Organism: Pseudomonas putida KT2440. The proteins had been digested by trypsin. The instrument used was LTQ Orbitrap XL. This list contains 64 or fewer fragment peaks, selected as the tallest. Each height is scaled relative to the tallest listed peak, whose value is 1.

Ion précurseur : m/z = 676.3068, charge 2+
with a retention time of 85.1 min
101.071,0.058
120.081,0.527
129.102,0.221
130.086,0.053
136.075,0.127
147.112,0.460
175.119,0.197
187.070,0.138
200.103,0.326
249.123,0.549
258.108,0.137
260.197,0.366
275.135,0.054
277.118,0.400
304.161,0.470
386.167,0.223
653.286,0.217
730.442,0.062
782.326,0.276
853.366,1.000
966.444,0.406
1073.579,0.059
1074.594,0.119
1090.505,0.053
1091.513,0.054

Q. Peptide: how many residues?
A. 12 residues long.

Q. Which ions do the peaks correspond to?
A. 175.119 y1; 304.161 y2; 653.286 y5; 782.326 y6; 853.366 y7; 966.444 y8; 187.070 b2; 258.108 b3; 386.167 b4; 200.103 internal AQ; 101.071 imm. Q; 136.075 imm. Y

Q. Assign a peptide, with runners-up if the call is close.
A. {"ADAQIAEAYDER": "near certain, 99%"}

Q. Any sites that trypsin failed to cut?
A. No.

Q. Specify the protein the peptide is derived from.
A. Phosphoenolpyruvate carboxylase (ppc, Q88MR4), residues 769 to 780.

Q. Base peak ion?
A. The ion at m/z 853.366 is y7, corresponding to the last 7 residues (AEAYDER), charge 1+.